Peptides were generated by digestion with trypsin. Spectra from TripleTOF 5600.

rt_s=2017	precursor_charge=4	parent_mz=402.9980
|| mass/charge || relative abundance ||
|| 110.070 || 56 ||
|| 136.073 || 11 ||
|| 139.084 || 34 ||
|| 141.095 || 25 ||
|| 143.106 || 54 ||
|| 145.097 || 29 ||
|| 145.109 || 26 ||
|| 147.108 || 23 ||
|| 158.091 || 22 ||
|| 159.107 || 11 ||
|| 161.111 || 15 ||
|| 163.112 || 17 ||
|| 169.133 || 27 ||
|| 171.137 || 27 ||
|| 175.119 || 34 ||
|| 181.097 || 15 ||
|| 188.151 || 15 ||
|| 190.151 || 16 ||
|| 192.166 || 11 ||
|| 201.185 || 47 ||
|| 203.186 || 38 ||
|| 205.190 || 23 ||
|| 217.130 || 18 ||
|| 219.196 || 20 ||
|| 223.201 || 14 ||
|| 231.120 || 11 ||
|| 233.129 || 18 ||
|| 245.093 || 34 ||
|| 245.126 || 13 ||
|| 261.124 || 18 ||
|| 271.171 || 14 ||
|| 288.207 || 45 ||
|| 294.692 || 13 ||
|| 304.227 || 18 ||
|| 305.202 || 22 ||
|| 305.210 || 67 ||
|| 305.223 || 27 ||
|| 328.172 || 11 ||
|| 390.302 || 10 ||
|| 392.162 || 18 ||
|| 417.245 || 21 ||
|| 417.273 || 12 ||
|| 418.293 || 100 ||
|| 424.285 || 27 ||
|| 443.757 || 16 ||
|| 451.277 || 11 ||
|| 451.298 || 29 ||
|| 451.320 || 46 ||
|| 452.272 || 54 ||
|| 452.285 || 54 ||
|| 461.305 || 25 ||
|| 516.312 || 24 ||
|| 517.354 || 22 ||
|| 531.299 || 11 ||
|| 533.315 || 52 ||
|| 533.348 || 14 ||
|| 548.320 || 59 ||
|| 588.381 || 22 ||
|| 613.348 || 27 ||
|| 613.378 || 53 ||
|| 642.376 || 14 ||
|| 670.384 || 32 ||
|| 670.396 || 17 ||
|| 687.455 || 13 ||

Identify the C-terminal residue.
Lysine (K).

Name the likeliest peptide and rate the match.
- [iTRAQ8plex]-IPM[Oxidation]FIVHK[iTRAQ8plex] - 95%

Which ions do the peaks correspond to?
418.293: b1
110.070: imm H
451.320: y1
588.381: y2
294.692: y2++
687.455: y3
390.302: a1

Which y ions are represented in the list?
y1, y2 and y3.

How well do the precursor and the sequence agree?
The expected m/z is 402.9993, making the error -3.3 ppm.

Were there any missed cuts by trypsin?
Zero missed sites.

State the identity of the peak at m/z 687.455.
The ion y3 accounts for m/z 687.455: the last 3 residues (VHK), charge 1+.